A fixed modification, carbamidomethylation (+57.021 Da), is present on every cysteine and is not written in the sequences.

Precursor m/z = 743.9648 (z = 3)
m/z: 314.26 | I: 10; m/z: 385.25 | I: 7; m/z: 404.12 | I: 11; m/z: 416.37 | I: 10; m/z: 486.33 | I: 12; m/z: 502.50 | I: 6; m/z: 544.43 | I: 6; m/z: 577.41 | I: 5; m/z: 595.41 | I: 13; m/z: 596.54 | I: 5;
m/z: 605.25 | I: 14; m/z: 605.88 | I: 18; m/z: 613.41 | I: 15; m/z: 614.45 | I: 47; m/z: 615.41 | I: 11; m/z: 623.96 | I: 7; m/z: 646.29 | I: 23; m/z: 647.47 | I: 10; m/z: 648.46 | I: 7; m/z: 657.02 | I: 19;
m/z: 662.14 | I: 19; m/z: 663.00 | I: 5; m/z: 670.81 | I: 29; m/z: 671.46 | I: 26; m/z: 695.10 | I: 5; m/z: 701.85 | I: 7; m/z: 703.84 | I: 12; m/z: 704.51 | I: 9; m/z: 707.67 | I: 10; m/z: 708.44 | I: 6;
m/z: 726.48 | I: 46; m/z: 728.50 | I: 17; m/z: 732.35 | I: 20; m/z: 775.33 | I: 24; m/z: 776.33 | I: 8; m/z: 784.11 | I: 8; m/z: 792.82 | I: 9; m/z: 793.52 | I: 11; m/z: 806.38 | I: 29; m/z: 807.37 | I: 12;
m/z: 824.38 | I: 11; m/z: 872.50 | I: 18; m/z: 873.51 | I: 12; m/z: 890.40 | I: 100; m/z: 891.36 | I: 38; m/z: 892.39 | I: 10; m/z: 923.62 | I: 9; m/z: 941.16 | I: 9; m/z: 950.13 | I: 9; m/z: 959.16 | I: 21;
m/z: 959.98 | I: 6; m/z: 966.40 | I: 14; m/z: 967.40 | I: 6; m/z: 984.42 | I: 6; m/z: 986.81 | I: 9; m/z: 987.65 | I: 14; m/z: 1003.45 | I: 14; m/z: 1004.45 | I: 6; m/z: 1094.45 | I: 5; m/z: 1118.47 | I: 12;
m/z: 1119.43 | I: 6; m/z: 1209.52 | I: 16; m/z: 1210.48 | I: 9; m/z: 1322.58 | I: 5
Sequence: EQSEHNVCQDIDECTAGTH
Confidence in the match: 0.99
Modifications: only the fixed ones
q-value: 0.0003
Protein's organism: Homo sapiens
Measured neutral mass: 2228.873 Da
Termini: one end was not made by the enzyme
Residues the ladder does not order: E1-V7, T18-H19
Fragment matches: {"314.26": "y(3)+", "385.25": "y(4)+", "486.33": "y(5)+", "502.50": "y(9)++", "605.25": "b(10)-H2O++", "614.45": "b(10)++", "623.96": "y(11)++", "646.29": "y(6)+", "647.47": "y(6)+ M+1", "670.81": "b(11)++", "703.84": "y(12)++", "728.50": "b(12)++", "775.33": "y(7)+", "776.33": "y(7)+ M+1", "792.82": "b(13)++", "806.38": "b(7)-H2O+", "824.38": "b(7)+", "890.40": "y(8)+", "891.36": "y(8)+ M+1", "923.62": "b(15)++", "950.13": "b(16)-H2O++", "959.16": "b(16)++", "966.40": "b(8)-H2O+", "984.42": "b(8)+", "987.65": "b(17)++", "1003.45": "y(9)+", "1004.45": "y(9)+ M+1", "1094.45": "b(9)-H2O+", "1118.47": "y(10)+", "1119.43": "y(10)+ M+1", "1209.52": "b(10)-H2O+", "1210.48": "b(10)-H2O+ M+1", "1322.58": "b(11)-H2O+"}

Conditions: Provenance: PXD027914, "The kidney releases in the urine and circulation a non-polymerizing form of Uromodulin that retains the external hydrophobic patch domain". Sampled organism(s): Homo sapiens. Experimental condition: method: Orbitrap Fusion Lumos, chymotrypsin digest, CID. The digest was prepared with chymotrypsin. Fragmentation: CID. Fragment m/z values are accurate only to about 0.5.